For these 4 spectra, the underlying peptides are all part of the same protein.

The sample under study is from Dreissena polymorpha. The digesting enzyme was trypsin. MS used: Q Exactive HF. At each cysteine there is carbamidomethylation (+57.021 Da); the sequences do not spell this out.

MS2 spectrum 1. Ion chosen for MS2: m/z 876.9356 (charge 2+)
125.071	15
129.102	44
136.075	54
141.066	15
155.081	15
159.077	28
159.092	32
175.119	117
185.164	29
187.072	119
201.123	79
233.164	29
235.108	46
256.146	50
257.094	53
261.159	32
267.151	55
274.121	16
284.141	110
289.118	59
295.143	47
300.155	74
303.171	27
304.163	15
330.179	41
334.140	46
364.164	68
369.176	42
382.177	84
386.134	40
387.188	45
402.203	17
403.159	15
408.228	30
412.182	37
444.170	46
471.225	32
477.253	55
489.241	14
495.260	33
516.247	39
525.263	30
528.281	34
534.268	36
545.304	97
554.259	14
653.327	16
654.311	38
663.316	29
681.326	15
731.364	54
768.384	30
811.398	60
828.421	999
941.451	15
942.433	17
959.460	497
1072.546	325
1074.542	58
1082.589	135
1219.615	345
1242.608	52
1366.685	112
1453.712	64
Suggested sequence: GELSFFLMPGEQLER (0.99)
Peak identities:
175.12,y1
304.16,y2
545.30,y4
731.36,y6
828.42,y7
959.46,y8
1072.55,y9
1219.62,y10
1366.69,y11
1453.71,y12
187.07,b2
300.16,b3
387.19,b4
681.33,b6
528.28,y4-NH3
811.40,y7-NH3
941.45,y8-H2O
942.43,y8-NH3
471.23,y8-H2O^2
369.18,b4-H2O
516.25,b5-H2O
663.32,b6-H2O
159.08,a2
653.33,a6
155.08,int. PG
201.12,int. LS
233.16,int. FL-CO
235.11,int. SF
261.16,int. FL
267.15,int. FF-CO
295.14,int. FF
364.16,int. SFF-H2O
382.18,int. SFF
408.23,int. FFL
412.18,int. PGEQ
495.26,int. LSFF
525.26,int. PGEQL
654.31,int. PGEQLE

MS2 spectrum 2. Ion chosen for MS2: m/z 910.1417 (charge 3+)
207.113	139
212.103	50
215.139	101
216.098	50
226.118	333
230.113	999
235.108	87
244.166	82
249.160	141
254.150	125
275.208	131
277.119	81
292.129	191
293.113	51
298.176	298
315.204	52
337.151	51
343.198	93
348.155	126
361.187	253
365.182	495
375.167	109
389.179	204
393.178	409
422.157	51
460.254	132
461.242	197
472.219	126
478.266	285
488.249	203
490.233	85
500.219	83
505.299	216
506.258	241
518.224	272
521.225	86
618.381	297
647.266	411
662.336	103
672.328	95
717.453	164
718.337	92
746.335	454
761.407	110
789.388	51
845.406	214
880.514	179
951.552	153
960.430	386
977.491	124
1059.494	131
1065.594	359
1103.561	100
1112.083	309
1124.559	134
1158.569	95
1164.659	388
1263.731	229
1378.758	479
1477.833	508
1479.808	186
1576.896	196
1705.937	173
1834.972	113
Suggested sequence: TGAYLPGAYEEVVDVVNAYVLTEKK (0.99)
Peak identities:
275.21,y2
505.30,y4
618.38,y5
717.45,y6
880.51,y7
951.55,y8
1065.59,y9
1164.66,y10
1263.73,y11
1378.76,y12
1477.83,y13
1576.90,y14
1705.94,y15
1834.97,y16
1112.08,y20^2
230.11,b3
393.18,b4
506.26,b5
1103.56,y20-NH3^2
212.10,b3-H2O
375.17,b4-H2O
488.25,b5-H2O
365.18,a4
478.27,a5
207.11,int. AY-CO
215.14,int. LT
226.12,int. PGA
235.11,int. AY
292.13,int. GAY
293.11,int. YE
389.18,int. PGAY
422.16,int. YEE
518.22,int. PGAYE
521.23,int. YEEV
647.27,int. PGAYEE

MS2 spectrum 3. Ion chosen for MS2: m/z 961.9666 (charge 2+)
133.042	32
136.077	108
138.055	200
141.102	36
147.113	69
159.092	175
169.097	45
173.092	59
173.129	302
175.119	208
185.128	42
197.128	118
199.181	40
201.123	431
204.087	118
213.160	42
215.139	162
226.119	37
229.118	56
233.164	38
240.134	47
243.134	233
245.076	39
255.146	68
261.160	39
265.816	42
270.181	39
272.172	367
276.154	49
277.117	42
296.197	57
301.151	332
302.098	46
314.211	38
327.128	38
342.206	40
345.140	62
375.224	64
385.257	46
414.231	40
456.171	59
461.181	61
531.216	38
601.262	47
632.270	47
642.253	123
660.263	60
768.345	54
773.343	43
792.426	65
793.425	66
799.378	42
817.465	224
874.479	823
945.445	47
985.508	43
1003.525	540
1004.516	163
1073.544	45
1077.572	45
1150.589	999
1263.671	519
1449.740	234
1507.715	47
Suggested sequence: TAGDEWLFEGPATYIPR (0.99)
Peak identities:
175.12,y1
272.17,y2
385.26,y3
817.47,y7
874.48,y8
1003.53,y9
1150.59,y10
1263.67,y11
1449.74,y12
173.09,b2
345.14,b4
660.26,b6
773.34,b7
255.15,y2-NH3
985.51,y9-H2O
327.13,b4-H2O
456.17,b5-H2O
642.25,b6-H2O
632.27,a6
141.10,int. PA-CO
169.10,int. PA
226.12,int. GPA
233.16,int. LF-CO
245.08,int. DE
261.16,int. LF
277.12,int. FE
302.10,int. GDE
136.08,imm Y
159.09,imm W

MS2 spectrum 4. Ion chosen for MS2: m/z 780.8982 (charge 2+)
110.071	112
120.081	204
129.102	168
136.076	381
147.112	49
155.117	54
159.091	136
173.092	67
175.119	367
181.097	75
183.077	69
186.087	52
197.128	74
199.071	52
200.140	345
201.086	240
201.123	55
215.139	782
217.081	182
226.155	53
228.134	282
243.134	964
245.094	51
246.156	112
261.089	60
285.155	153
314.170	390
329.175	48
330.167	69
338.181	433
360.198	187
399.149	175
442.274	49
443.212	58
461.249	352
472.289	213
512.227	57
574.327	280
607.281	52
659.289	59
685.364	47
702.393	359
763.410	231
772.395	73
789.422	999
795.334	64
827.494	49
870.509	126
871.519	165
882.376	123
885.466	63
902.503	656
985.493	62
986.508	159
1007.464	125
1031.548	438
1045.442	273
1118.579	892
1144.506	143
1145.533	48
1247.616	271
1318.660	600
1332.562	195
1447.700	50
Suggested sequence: IEAESELSQLTNAR (0.99)
Peak identities:
175.12,y1
246.16,y2
360.20,y3
461.25,y4
574.33,y5
702.39,y6
789.42,y7
902.50,y8
1031.55,y9
1118.58,y10
1247.62,y11
1318.66,y12
1447.70,y13
243.13,b2
314.17,b3
443.21,b4
659.29,b6
685.36,y6-NH3
215.14,a2
173.09,int. EA-CO
183.08,int. EA-H2O
186.09,int. NA
199.07,int. ES-H2O
201.09,int. EA
201.12,int. LS
217.08,int. ES
330.17,int. SEL

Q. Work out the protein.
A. Major vault protein (DPMN_006608, A0A9D4MVN2).

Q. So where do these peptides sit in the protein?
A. TAGDEWLFEGPATYIPR (143-159), TGAYLPGAYEEVVDVVNAYVLTEKK (206-230), GELSFFLMPGEQLER (309-323), IEAESELSQLTNAR (743-756).

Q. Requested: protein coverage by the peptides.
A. Coverage: 71 of 863 residues, 8%.